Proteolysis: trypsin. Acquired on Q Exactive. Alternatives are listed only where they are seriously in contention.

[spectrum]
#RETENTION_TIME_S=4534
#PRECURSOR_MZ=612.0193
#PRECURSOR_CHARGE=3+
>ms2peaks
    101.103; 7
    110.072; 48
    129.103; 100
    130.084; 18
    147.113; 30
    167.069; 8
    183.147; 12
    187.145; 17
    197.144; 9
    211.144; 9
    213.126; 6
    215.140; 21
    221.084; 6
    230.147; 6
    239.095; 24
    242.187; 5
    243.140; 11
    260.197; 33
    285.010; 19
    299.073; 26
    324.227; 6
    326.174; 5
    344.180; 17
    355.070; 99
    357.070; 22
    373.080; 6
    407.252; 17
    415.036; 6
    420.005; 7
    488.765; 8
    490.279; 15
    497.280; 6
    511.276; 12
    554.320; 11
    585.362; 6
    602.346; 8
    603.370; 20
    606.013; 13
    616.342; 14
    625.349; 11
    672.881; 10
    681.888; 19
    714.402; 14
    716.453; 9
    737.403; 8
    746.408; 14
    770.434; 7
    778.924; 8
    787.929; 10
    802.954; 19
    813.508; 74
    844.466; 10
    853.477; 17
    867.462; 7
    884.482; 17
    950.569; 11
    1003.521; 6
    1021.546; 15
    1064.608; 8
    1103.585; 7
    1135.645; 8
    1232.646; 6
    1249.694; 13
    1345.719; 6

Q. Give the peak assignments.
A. y1-18 129.103 | y7 813.508 | Imm-H 110.072 | y2 260.197 | y1 147.113 | int TL 215.140 | y5 603.370 | y14^2+ 802.954 | y12^2+ 681.888 | y1-17 130.084 | int TLE 344.180 | b8 884.482 | y7^2+ 407.252 | y15^2+ 853.477 | int TL-28 187.145 | y4 490.279 | b9 1021.546 | y13^2+ 746.408 | b11^2+ 616.342 | b13-18^2+ 714.402 | precursor-18^3+ 606.013 | y11 1249.694 | int PI-28 183.147 | b9^2+ 511.276 | y11^2+ 625.349 | y8 950.569 | int PILTE 554.320 | b15^2+ 844.466 | b14^2+ 787.929 | b12^2+ 672.881 | y6 716.453 | int PI 211.144 | y10 1135.645 | y9 1064.608 | b14-18^2+ 778.924 | y13-18^2+ 737.403 | b8-17 867.462 | b7 770.434 | b5 585.362 | b9-18 1003.521 | y11-17 1232.646 | b2 230.147 | b2-17 213.126 | int PIL 324.227 | y2-18 242.187

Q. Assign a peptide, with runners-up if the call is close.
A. KTLEINANHPILTELK
Confidence: 99%
Lower-ranked matches: nothing close